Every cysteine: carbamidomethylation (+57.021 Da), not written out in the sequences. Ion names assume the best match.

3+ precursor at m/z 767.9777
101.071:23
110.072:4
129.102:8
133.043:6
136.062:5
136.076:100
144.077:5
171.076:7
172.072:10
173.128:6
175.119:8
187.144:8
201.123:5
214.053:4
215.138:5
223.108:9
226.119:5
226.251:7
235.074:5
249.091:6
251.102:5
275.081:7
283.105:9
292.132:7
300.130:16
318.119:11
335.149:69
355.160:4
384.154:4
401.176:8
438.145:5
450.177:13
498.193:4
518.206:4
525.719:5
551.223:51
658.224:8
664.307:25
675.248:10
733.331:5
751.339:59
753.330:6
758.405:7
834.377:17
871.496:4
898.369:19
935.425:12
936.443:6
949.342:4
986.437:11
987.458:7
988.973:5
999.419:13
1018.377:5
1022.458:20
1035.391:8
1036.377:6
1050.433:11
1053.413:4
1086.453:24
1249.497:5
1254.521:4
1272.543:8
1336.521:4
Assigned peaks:
- 175.119: y1 +R
- 335.149: y2 +C
- 450.177: y3 +D
- 551.223: y4 +T
- 664.307: y5 +I
- 751.339: y6 +S
- 898.369: y7 +M[Oxidation]
- 999.419: y8 +T
- 1086.453: y9 +S
- 172.072: b2 +NG
- 300.130: b3 +Q
- 401.176: b4 +T
- 675.248: b6 +NC
- 1053.413: b9 +YQS
- 318.119: y2-NH3
- 733.331: y6-H2O
- 834.377: y7-CH4SO
- 935.425: y8-CH4SO
- 1022.458: y9-CH4SO
- 1272.543: y11-CH4SO
- 283.105: b3-NH3
- 384.154: b4-NH3
- 498.193: b5-NH3
- 658.224: b6-NH3
- 949.342: b8-NH3
- 1035.391: b9-H2O
- 1036.377: b9-NH3
- 144.077: a2
- 173.128: SI-CO internal
- 187.144: IT-CO internal
- 201.123: SI internal
- 215.138: IT internal
- 223.108: SY-CO internal
- 235.074: M[Oxidation]S internal
- 249.091: TM[Oxidation] internal
- 251.102: SY internal
- 275.081: NC internal
- 438.145: NCY internal
- 101.071: imm Q
- 133.043: imm C(cam)
- 136.076: imm Y
Candidate: NGQTNCYQSYSTM[Oxidation]SITDCR
Conf.: 0.99
Mods: oxidation on M13; Monoisotopic mass: 2300.9096 Da; Backbone bonds with an ion: 14 of 18; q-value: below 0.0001; From protein: Ribonuclease pancreatic (RNASE1, P61823); Protein's organism: Bos taurus; Observed mass: 2300.911 Da

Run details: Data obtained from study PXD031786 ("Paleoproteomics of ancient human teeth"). Biological source: Homo sapiens. The sample: material: ancient tooth. Cleavage enzyme: trypsin. These spectra were measured on Orbitrap Exploris 480.